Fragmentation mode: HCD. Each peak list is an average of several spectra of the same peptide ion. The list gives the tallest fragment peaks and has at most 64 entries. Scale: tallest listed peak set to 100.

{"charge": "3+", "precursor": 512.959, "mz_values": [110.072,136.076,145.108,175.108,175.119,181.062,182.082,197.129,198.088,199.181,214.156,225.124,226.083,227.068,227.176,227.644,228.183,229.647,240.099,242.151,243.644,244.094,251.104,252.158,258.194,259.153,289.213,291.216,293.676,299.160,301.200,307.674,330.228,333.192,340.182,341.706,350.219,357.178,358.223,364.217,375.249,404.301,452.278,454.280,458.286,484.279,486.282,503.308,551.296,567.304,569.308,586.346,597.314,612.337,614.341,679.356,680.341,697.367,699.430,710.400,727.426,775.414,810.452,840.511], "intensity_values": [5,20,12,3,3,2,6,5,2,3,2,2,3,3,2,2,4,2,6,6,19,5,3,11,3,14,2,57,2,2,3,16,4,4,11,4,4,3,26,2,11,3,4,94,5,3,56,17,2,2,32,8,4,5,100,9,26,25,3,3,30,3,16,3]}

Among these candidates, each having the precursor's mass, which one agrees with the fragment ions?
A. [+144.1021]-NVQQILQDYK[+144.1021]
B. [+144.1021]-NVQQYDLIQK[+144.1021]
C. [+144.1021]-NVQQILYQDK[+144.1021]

Option A. Totals of matched b and y ions: 12 for A, 5 for B and 9 for C.

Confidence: 99%
Annotation: 291.216 is y1, 454.280 is y2, 227.644 is y2++, 569.308 is y3, 697.367 is y4, 810.452 is y5, 259.153 is b1, 358.223 is b2, 486.282 is b3, 614.341 is b4, 727.426 is b5, 840.511 is b6, 551.296 is y3-H2O, 679.356 is y4-H2O, 680.341 is y4-NH3, 340.182 is y4-H2O++, 597.314 is b4-NH3, 710.400 is b5-NH3, 330.228 is a2, 458.286 is a3, 586.346 is a4, 699.430 is a5, 199.181 is internal IL-CO, 214.156 is internal QI-CO, 227.176 is internal IL, 242.151 is internal QI, 244.094 is internal QD, 357.178 is internal LQD, 136.076 is imm. Y, 145.108 is whole tag